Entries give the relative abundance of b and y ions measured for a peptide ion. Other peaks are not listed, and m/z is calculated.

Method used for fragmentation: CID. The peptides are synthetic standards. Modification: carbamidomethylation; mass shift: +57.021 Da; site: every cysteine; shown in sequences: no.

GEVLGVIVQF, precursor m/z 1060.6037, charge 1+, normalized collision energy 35
294.145 1 y2+
393.213 21 y3+
399.224 24 b4+
456.245 27 b5+
506.297 65 y4+
555.314 290 b6+
605.366 20 y5+
662.387 51 y6+
668.398 715 b7+
767.466 1000 b8+
775.471 100 y7+
874.540 38 y8+
895.525 635 b9+
1003.582 1 y9+

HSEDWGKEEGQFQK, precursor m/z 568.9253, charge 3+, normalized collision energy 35
177.574 3 b3++
211.624 1 y3++
225.098 44 b2+
235.088 4 b4++
275.171 14 y2+
328.127 5 b5++
354.141 15 b3+
356.638 1 b6++
422.240 39 y3+
433.206 9 y7++
469.168 373 b4+
485.207 50 b8++
497.254 56 y8++
525.764 59 y9++
550.298 214 y4+
578.239 4 b10++
607.320 122 y5+
618.804 1000 y10++
642.268 28 b11++
655.247 62 b5+
676.318 31 y11++
712.269 113 b6+
715.802 23 b12++
736.362 127 y6+
740.839 81 y12++
779.831 48 b13++
784.355 263 y13++
840.363 36 b7+
865.405 145 y7+
969.406 3 b8+
993.500 7 y8+
1050.521 11 y9+
1098.449 4 b9+
1155.470 1 b10+
1236.601 1 y10+
1283.529 1 b11+
1351.628 1 y11+
1430.597 1 b12+

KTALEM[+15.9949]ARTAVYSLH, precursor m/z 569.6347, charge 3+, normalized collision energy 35
151.097 1 b3++
230.150 15 b2+
260.132 1 y4++
269.161 25 y2+
272.160 4 b5++
301.187 6 b3+
345.678 7 b6++
356.193 39 y3+
381.197 13 b7++
414.271 25 b4+
459.247 17 b8++
473.759 25 y8++
509.277 21 y9++
509.771 21 b9++
519.256 54 y4+
543.314 62 b5+
545.290 37 b10++
582.795 42 y10++
594.824 35 b11++
618.325 28 y5+
647.316 67 y11++
676.356 33 b12++
689.362 16 y6+
690.349 16 b6+
703.858 107 y12++
719.872 129 b13++
739.377 461 y13++
761.386 23 b7+
776.414 368 b14++
789.901 1000 y14++
790.409 1000 y7+
917.487 4 b8+
946.510 7 y8+
1018.535 4 b9+
1089.572 1 b10+
1164.583 1 y10+
1188.641 3 b11+
1293.626 5 y11+
1406.710 3 y12+
1438.736 2 b13+

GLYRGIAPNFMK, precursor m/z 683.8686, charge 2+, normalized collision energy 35
278.153 151 y2+
334.176 17 b3+
366.214 7 b7++
410.723 12 y7++
414.740 36 b8++
425.222 147 y3+
439.234 7 y8++
471.761 68 b9++
490.277 153 b4+
517.284 25 y9++
539.265 58 y4+
545.296 345 b10++
547.299 31 b5+
598.816 103 y10++
610.816 67 b11++
636.317 694 y5+
655.358 67 y11++
660.383 331 b6+
707.354 260 y6+
731.420 1000 b7+
820.439 38 y7+
828.473 42 b8+
877.460 185 y8+
942.516 445 b9+
1033.561 38 y9+
1089.584 636 b10+
1196.625 18 y10+
1220.625 586 b11+

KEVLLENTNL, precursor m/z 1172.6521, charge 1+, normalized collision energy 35
347.193 10 y3+
357.213 34 b3+
461.235 24 y4+
470.297 119 b4+
583.381 616 b5+
590.278 17 y5+
703.362 119 y6+
712.424 924 b6+
816.446 121 y7+
826.467 428 b7+
915.515 125 y8+
927.515 821 b8+
1041.557 1000 b9+
1044.557 60 y9+

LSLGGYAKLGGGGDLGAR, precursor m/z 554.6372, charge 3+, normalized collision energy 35
175.119 5 y1+
201.123 87 b2+
208.634 2 y4++
246.156 9 y2+
266.148 1 y5++
294.659 4 y6++
303.178 78 y3+
314.207 17 b3+
323.169 11 y7++
351.680 53 y8++
371.229 51 b4+
380.191 48 y9++
395.727 11 b8++
416.262 98 y4+
428.250 22 b5+
436.733 34 y10++
452.269 29 b9++
480.779 86 b10++
500.780 57 y11++
509.290 36 b11++
531.289 52 y5+
536.299 313 y12++
537.801 39 b12++
566.311 16 b13++
588.310 78 y6+
591.314 31 b6+
617.831 230 y13++
623.825 91 b14++
645.331 73 y7+
646.341 384 y14++
662.351 22 b7+
674.852 1000 y15++
680.367 61 b15++
702.353 146 y8+
731.394 804 y16++
744.396 9 b17++
759.374 109 y9+
774.910 403 y17++
790.446 51 b8+
872.458 23 y10+
903.530 38 b9+
960.551 41 b10+
1000.553 3 y11+
1017.573 13 b11+
1071.591 1 y12+
1074.594 2 b12+
1131.616 1 b13+
1246.643 1 b14+

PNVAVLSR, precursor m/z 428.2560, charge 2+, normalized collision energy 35
175.119 21 y1+
212.103 619 b2+
237.655 1 y4++
262.151 115 y2+
273.174 1 y5++
311.171 501 b3+
322.708 2 y6++
375.235 373 y3+
379.730 4 y7++
382.208 174 b4+
474.303 501 y4+
481.277 102 b5+
545.341 1000 y5+
594.361 39 b6+
644.409 662 y6+
681.393 14 b7+
758.452 195 y7+

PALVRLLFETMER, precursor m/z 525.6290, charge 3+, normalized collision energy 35
152.584 1 y2++
169.097 57 b2+
175.119 103 y1+
218.105 7 y3++
269.179 27 b5++
282.181 41 b3+
304.162 17 y2+
325.721 55 b6++
381.250 29 b4+
382.263 83 b7++
406.684 35 y6++
435.202 97 y3+
455.797 37 b8++
463.226 39 y7++
520.319 32 b9++
536.250 94 y4+
537.351 25 b5+
570.842 39 b10++
597.819 60 y9++
636.363 16 b11++
647.353 232 y10++
650.435 51 b6+
665.292 99 y5+
700.884 14 b12++
703.895 1000 y11++
739.413 587 y12++
763.519 50 b7+
812.361 97 y6+
910.587 20 b8+
925.445 8 y7+
1038.529 5 y8+
1039.630 11 b9+
1140.678 3 b10+
1271.718 1 b11+

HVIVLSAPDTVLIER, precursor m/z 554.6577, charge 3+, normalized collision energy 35
175.119 9 y1+
209.126 2 y3++
225.147 1 b4++
237.135 6 b2+
265.668 2 y4++
281.689 12 b5++
304.162 82 y2+
315.203 6 y5++
325.205 12 b6++
350.219 8 b3+
360.724 57 b7++
365.727 8 y6++
409.250 19 b8++
417.246 182 y3+
423.240 3 y7++
449.287 33 b4+
471.766 1000 y8++
507.285 67 y9++
517.287 134 b10++
530.330 344 y4+
550.801 1 y10++
562.371 45 b5+
566.822 186 b11++
607.343 7 y11++
623.364 147 b12++
629.398 53 y5+
649.403 64 b6+
656.877 2 y12++
679.906 166 b13++
713.419 4 y13++
720.440 428 b7+
730.446 27 y6+
744.427 61 b14++
817.493 1 b8+
845.473 29 y7+
932.520 11 b9+
942.525 204 y8+
1013.563 2 y9+
1033.568 16 b10+
1100.595 2 y10+
1132.636 9 b11+
1245.720 4 b12+

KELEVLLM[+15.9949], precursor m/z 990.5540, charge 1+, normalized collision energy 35
279.137 3 y2+
371.229 46 b3+
392.221 14 y3+
491.290 22 y4+
500.271 44 b4+
599.340 192 b5+
620.332 7 y5+
712.424 390 b6+
733.416 17 y6+
825.508 1000 b7+
862.459 13 y7+

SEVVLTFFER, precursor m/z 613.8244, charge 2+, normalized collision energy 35
175.119 12 y1+
217.082 260 b2+
304.162 96 y2+
316.150 439 b3+
350.177 1 y5++
406.719 3 y6++
415.219 375 b4+
451.230 308 y3+
456.253 4 y7++
505.787 154 y8++
528.303 487 b5+
570.308 17 y9++
598.298 501 y4+
629.350 218 b6+
699.346 1000 y5+
776.419 114 b7+
812.430 887 y6+
911.499 570 y7+
923.487 67 b8+
1010.567 330 y8+
1052.530 60 b9+
1139.609 1 y9+